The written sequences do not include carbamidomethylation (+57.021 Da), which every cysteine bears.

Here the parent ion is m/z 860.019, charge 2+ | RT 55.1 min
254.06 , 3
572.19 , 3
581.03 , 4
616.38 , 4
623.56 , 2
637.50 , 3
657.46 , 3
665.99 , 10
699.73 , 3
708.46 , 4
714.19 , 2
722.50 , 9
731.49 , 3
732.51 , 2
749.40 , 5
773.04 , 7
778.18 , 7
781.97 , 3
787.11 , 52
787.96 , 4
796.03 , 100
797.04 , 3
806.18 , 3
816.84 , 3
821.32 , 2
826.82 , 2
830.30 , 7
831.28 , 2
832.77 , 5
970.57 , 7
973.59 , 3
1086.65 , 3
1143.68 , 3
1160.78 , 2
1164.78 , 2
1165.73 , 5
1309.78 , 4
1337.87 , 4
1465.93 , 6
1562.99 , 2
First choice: RPRPIEGLALGLGLEK 99%
Monoisotopic mass: 1718.0203 Da
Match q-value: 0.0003
Measured neutral mass: 1718.023 Da
Order not shown by the fragments: P4-E6, G7-L10, L12-G13
Marked peaks: 254.06 is b2+, 616.38 is y6+, 665.99 is b13++, 722.50 is b14++, 731.49 is b6-H2O+, 749.40 is b6+, 773.04 is y15-H2O++, 781.97 is y15++, 787.11 is b15++, 970.57 is y10+, 973.59 is b9-NH3+, 1086.65 is b10-NH3+, 1143.68 is b11-NH3+, 1160.78 is b11+, 1309.78 is y13+, 1465.93 is y14+, 1562.99 is y15+

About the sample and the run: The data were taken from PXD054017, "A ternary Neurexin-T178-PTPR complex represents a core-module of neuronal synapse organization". Species in the dataset: Mus musculus and Rattus norvegicus. Experimental condition: material: brain membrane fraction; treatment: affinity purification with anti-CAC1E; method: Orbitrap Elite, CID top10. Digestion enzyme: trypsin. Precursor fragmentation: CID. Fragment m/z values are accurate only to about 0.5.